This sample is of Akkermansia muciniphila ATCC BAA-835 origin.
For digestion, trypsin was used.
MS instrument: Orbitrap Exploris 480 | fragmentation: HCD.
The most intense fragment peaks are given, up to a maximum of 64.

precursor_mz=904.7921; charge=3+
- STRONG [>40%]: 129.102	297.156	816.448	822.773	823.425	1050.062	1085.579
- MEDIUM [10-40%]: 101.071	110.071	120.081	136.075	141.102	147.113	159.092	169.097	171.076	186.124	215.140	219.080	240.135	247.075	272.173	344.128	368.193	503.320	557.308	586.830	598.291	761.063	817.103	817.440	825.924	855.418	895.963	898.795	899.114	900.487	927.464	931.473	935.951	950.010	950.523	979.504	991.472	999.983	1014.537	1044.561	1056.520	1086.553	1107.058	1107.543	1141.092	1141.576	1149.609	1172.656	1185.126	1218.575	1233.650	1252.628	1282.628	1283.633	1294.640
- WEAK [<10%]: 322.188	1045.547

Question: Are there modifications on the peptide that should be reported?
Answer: No modification to report.

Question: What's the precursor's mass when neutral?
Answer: In daltons, 2711.354, from (m/z − 1.00728) × 3.

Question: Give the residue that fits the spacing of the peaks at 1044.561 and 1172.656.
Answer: The gap comes to 128.095. The residue that fits is lysine (K), residue mass 128.095.

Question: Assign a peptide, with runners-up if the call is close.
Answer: DMPAQAAEVYHDLVKLDPTDSVAVK
Est. probability: 0.99

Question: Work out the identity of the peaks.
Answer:
mz,ion
101.071,imm(Q)
110.071,imm(H)
129.102,y1-H2O
136.075,imm(Y)
141.102,PA-CO internal
147.113,y1
169.097,PA internal
219.080,a2
247.075,b2
297.156,PAQ internal
344.128,b3
368.193,PAQA internal
503.320,y5
586.830,y11^2
816.448,y8
822.773,y23^3
898.795,precursor-H2O^3
899.114,precursor-NH3^3
900.487,y16^2
931.473,y9
950.010,y17^2
1014.537,y18^2
1044.561,y10
1050.062,y19^2
1085.579,y20^2
1141.092,y21-NH3^2
1149.609,y21^2
1172.656,y11
1185.126,y22^2
1233.650,y23^2
1283.633,b24^2